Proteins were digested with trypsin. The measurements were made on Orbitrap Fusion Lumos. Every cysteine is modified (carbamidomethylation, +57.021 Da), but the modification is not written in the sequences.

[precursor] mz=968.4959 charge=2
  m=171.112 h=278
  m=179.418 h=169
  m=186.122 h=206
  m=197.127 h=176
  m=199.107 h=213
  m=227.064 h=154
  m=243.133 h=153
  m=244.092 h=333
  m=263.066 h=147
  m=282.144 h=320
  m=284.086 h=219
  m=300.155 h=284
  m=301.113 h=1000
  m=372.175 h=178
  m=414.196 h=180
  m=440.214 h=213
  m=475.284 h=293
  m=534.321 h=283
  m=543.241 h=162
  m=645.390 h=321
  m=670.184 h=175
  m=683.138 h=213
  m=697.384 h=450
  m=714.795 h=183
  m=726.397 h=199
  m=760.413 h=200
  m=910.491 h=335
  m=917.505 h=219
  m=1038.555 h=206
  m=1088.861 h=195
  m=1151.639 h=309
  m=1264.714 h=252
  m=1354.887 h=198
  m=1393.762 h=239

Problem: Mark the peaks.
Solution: 534.321 is y5; 697.384 is y6; 910.491 is y8; 1038.555 is y9; 1151.639 is y10; 1264.714 is y11; 1393.762 is y12; 244.092 is b2; 301.113 is b3; 414.196 is b4; 543.241 is b5; 227.064 is b2-NH3; 284.086 is b3-NH3; 171.112 is internal-GL; 186.122 is internal-GK; 243.133 is internal-LE; 372.175 is internal-LEE

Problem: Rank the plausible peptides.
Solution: DQGLEELIQNVYTTGKK - 99%
Likely interfering peptide: TPTIEEYTAAVDGINLTK (2+, m/z 968.49): 199.107 is b2; 300.155 is b3; 475.284 is y4; 645.390 is y6; 760.413 is y7